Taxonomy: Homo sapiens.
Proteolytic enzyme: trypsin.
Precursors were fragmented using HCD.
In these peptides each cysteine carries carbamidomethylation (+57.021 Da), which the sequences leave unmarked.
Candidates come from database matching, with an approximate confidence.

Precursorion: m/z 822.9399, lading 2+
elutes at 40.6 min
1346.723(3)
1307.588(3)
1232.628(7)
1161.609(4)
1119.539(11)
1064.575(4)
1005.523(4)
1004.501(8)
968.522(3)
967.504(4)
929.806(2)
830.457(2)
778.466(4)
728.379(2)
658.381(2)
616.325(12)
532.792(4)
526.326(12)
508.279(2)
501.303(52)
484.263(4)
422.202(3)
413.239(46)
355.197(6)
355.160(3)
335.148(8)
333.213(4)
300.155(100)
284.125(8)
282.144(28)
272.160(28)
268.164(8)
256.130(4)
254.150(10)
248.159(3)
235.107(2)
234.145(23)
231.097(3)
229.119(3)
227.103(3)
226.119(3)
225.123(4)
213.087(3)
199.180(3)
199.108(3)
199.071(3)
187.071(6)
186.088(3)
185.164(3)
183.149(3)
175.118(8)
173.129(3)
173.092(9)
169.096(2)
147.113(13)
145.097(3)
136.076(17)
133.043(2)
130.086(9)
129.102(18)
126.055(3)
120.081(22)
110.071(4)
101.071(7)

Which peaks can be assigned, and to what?
147.113 is y1 | 234.145 is y2 | 333.213 is y3 | 501.303 is y5 | 616.325 is y6 | 830.457 is y8 | 1232.628 is y12 | 187.071 is b2 | 300.155 is b3 | 413.239 is b4 | 526.326 is b5 | 728.379 is b7 | 129.102 is y1-H2O | 130.086 is y1-NH3 | 282.144 is b3-H2O | 272.160 is a3 | 169.096 is internal PA | 213.087 is internal DP | 229.119 is internal ID | 268.164 is internal PAV | 284.125 is internal DPA | 355.197 is internal PAVS

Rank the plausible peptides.
(+42.01)-GSLLIDSSTIDPAVSK (99%)

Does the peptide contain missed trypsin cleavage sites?
No missed cleavages.

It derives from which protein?
3-hydroxyisobutyrate dehydrogenase, mitochondrial (HIBADH, P31937), residues 126 to 141.